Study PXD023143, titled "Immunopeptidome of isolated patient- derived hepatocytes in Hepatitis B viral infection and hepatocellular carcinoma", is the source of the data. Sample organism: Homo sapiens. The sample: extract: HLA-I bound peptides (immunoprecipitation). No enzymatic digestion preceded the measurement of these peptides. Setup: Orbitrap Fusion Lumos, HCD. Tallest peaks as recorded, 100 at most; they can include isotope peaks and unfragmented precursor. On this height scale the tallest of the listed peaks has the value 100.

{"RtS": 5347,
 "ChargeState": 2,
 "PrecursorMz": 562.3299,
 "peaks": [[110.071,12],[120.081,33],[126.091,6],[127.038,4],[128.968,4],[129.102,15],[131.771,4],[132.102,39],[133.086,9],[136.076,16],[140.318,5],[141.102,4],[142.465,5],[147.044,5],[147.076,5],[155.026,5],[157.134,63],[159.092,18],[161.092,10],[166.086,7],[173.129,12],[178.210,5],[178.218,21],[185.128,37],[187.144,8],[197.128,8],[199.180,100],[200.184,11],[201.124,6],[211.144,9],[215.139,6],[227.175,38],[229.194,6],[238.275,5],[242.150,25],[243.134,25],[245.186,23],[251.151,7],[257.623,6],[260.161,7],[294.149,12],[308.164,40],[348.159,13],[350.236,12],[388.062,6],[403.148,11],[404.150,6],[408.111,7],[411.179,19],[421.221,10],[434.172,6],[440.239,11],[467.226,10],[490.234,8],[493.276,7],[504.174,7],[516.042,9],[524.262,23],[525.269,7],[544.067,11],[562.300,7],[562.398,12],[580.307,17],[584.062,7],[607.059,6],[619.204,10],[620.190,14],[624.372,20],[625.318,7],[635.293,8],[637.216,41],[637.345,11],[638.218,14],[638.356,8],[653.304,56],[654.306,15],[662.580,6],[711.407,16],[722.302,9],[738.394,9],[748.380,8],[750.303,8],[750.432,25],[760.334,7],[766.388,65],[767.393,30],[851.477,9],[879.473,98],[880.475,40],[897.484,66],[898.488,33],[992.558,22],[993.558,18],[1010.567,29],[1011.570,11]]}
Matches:
#1 ILWSHLELL: 99%
Molecular formula: C55H86N12O13; Theoretical neutral mass: 1122.6437 Da; Mass error: +1.3 ppm; Explained intensity: 44%; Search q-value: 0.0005; Protein match: GA-binding protein alpha chain (GABPA, Q06546)
Peaks accounted for:
| m/z | ion |
|---|---|
| 110.071 | H immonium |
| 132.102 | y1 |
| 159.092 | W immonium |
| 199.180 | a2 |
| 200.184 | a2 13C |
| 227.175 | b2 |
| 245.186 | y2 |
| 411.179 | int WSH |
| 440.239 | b7^2 |
| 467.226 | int SHLE |
| 493.276 | int HLEL |
| 524.262 | int LWSH |
| 525.269 | int LWSH 13C |
| 624.372 | y5 |
| 637.345 | b5 |
| 711.407 | y6 |
| 750.432 | b6 |
| 851.477 | a7 |
| 879.473 | b7 |
| 880.475 | b7 13C |
| 897.484 | y7 |
| 898.488 | y7 13C |
| 992.558 | b8 |
| 993.558 | b8 13C |
| 1010.567 | y8 |
| 1011.570 | y8 13C |